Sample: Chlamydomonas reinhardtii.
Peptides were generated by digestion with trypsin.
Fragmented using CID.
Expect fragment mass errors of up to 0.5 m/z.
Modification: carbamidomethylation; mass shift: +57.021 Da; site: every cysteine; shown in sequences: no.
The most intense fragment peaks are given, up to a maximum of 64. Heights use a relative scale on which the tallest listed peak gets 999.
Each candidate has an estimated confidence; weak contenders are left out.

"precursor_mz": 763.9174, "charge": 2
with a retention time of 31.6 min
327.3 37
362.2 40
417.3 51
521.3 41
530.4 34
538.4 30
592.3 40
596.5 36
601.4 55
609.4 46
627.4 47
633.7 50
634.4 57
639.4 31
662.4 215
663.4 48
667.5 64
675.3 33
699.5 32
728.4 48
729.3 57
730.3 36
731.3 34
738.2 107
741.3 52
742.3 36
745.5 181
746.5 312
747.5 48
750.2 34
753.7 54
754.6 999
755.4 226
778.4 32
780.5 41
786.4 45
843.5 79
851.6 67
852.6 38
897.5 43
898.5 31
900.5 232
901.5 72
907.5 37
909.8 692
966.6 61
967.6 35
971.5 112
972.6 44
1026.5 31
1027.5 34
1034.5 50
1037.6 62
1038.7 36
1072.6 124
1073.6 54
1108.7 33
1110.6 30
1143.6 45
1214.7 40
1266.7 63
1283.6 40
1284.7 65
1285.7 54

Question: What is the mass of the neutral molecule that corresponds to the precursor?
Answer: Subtract 1.00728 from the m/z and multiply the result by 2: 1525.820 Da.

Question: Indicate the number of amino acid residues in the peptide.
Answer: It has 19 residues.

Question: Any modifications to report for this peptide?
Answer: None to report.

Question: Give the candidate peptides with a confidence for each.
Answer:
1) QLAAATAGGGGAALGVGGK (0.99)

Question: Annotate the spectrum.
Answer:
y5	417.3
y6	530.4
y7	601.4
y9	729.3
y10	786.4
y11	843.5
y12	900.5
y13	971.5
y14	1072.6
y15	1143.6
y16	1214.7
b7	627.4
b9	741.3
b14	1110.6
b16	1266.7
b6-H2O	538.4
b7-H2O	609.4
b8-NH3	667.5
precursor-H2O^2	754.6
y12 13C	901.5
y13 13C	972.6
y14 13C	1073.6

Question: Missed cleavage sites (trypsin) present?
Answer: None.